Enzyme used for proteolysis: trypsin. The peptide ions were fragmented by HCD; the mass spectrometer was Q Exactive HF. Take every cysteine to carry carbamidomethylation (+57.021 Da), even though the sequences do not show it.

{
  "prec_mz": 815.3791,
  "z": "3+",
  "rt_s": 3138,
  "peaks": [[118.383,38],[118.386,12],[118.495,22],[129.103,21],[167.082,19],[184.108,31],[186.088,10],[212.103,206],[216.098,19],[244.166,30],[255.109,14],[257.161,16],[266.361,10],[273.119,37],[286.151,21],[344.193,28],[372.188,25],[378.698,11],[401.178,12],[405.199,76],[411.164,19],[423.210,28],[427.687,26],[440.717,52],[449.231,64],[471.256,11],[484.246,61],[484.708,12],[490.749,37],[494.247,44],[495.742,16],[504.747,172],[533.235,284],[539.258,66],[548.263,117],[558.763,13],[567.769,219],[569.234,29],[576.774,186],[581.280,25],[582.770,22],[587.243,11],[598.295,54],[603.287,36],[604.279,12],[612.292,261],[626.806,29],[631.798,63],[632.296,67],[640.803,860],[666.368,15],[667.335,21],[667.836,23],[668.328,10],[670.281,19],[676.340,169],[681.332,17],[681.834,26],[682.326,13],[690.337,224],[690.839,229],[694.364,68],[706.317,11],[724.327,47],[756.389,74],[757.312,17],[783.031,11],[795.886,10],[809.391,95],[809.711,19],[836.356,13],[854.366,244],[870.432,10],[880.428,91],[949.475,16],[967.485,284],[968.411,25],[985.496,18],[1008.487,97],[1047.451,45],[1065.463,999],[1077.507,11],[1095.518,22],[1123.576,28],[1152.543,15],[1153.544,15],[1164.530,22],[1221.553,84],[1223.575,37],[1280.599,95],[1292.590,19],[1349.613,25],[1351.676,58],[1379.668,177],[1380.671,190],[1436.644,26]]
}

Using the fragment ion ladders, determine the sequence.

The precursor sits at m/z 815.3791 with charge 3+, so the neutral mass is 2443.115 Da.

y series (read from the C-terminus; start 19.018, water plus a proton):
y2 244.166: +225.148 = a gap that could be K + P
y3 411.164: +166.998 = S(+79.97)
y5 569.234: +158.070 = a gap that could be A + S, or G + T
y6 670.281: +101.047 = T
y7 757.312: +87.031 = S
y8 854.366: +97.054 = P
y9 968.411: +114.045 = N
y10 1065.463: +97.052 = P
y11 1164.530: +99.067 = V
y12 1221.553: +57.023 = G
y13 1292.590: +71.037 = A
y14 1349.613: +57.023 = G
y15 1436.644: +87.031 = S
Whole peptide (MH+) minus the last y ion: 1007.48 = a stretch that the mass alone does not identify

b series | from N-terminus | start H+ (1.007):
b2 286.151: +285.144 = a gap that could be E + R, or V + W
b3 423.210: +137.059 = H
b4 494.247: +71.037 = A
b5 581.280: +87.033 = S
b6 694.364: +113.084 = L/I
b7 809.391: +115.027 = D
b8 880.428: +71.037 = A
b9 1008.487: +128.059 = Q
b10 1095.518: +87.031 = S
b11 1152.543: +57.025 = G
b12 1223.575: +71.032 = A
b13 1280.599: +57.024 = G
b14 1379.668: +99.069 = V

Sequence with mass gaps: [285.144]HASLDAQSGAGVPNPST[158.070]S[+79.9663][225.148]. Any L could be I.

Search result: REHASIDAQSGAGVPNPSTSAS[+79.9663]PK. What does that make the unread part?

285.144: RE, 285.144 by calculation
158.070: SA, 158.069 by calculation
225.148: PK, 225.148 by calculation
The whole peptide comes to 2443.113 Da, against 2443.115 measured.

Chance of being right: 95%
Not ruled out: REHASIDAQSGAGVPNPSTS[+79.9663]ASPK, 5%
Matched peaks, taking the likeliest candidate: y(2) = 244.17 | y(3) = 411.16 | y(5) = 569.23 | y(6) = 670.28 | y(7) = 757.31 | y(8) = 854.37 | y(8)^2+ = 427.69 | y(9) = 968.41 | y(9)^2+ = 484.71 | y(10) = 1065.46 | y(10)^2+ = 533.24 | y(11) = 1164.53 | y(11)^2+ = 582.77 | y(12) = 1221.55 | y(13) = 1292.59 | y(14) = 1349.61 | y(15) = 1436.64 | b(2) = 286.15 | b(3) = 423.21 | b(4) = 494.25 | b(5) = 581.28 | b(6) = 694.36 | b(7) = 809.39 | b(7)^2+ = 405.20 | b(8) = 880.43 | b(8)^2+ = 440.72 | b(9) = 1008.49 | b(9)^2+ = 504.75 | b(10) = 1095.52 | b(10)^2+ = 548.26 | b(11) = 1152.54 | b(11)^2+ = 576.77 | b(12) = 1223.58 | b(12)^2+ = 612.29 | b(13) = 1280.60 | b(13)^2+ = 640.80 | b(14) = 1379.67 | b(14)^2+ = 690.34 | b(16)^2+ = 795.89 | y(1)-H2O = 129.10 | y(5)-H3PO4 = 471.26 | y(8)-H3PO4 = 756.39 | y(8)-H2O = 836.36 | y(8)-H3PO4^2+ = 378.70 | y(9)-H3PO4 = 870.43 | y(10)-H3PO4 = 967.49 | y(10)-H2O = 1047.45 | y(10)-H3PO4^2+ = 484.25 | y(12)-H3PO4 = 1123.58 | b(9)-H2O^2+ = 495.74 | b(10)-H2O = 1077.51 | b(10)-H2O^2+ = 539.26 | b(11)-H2O^2+ = 567.77 | b(12)-H2O^2+ = 603.29 | b(13)-H2O^2+ = 631.80 | b(13)-NH3^2+ = 632.30 | b(14)-H2O^2+ = 681.33 | a(6) = 666.37 | a(14) = 1351.68 | prec-NH3^3+ = 809.71 | int PN-CO = 184.11 | int GAG = 186.09 | int PN = 212.10 | int QS = 216.10 | int QSG-H2O = 255.11 | int QSG = 273.12 | b(14)-H2O^2+ iso1 = 681.83 | b(14)^2+ iso1 = 690.84 | b(11) iso1 = 1153.54 | b(14) iso1 = 1380.67